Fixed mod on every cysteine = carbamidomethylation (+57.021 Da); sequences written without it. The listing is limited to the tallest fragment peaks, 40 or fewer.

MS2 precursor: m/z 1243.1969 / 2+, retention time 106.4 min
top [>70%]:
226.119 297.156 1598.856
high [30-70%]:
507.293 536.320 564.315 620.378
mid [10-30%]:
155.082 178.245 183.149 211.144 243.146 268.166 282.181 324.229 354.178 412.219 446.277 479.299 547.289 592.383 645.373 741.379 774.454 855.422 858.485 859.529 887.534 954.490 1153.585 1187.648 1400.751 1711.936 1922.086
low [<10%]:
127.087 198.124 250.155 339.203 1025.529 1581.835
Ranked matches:
1. GPLPQAPIIPTGGVSLENVAQWIK	0.90
Modified residues: none
Chemical formula: C115H185N29O32
Calculated monoisotopic mass: 2484.3740 Da
Mass error: +2.1 ppm
Share of listed intensity explained: 84%
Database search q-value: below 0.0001
Order not shown by the fragments: G1-P2, P4-A6, P7-I8, P10-T11, G12-V14, S15-E17, N18-V19, A20-Q21, W22-K24
Ions assigned:
mz,ion
127.087,a2
155.082,b2
183.149,PL-CO internal
198.124,PQ-CO internal
211.144,PL internal
226.119,PQ internal
250.155,b3-H2O
268.166,b3
282.181,API internal
297.156,PQA internal
324.229,PII internal
339.203,LPQ internal
412.219,PTGGV internal
446.277,y3
507.293,PLPQA internal
536.320,a6
547.289,b6-NH3
564.315,b6
620.378,PQAPII internal
645.373,y5
774.454,b8
858.485,y7
887.534,b9
1187.648,y10
1400.751,y13
1581.835,y15-NH3
1598.856,y15
1711.936,y16
1922.086,y18

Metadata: Taxonomy: Moorella thermoacetica ATCC 39073. Sample conditions: strain: ATCC 39073. Digest: trypsin. The mass spectrometer used was Orbitrap Fusion Lumos, with HCD as the fragmentation method.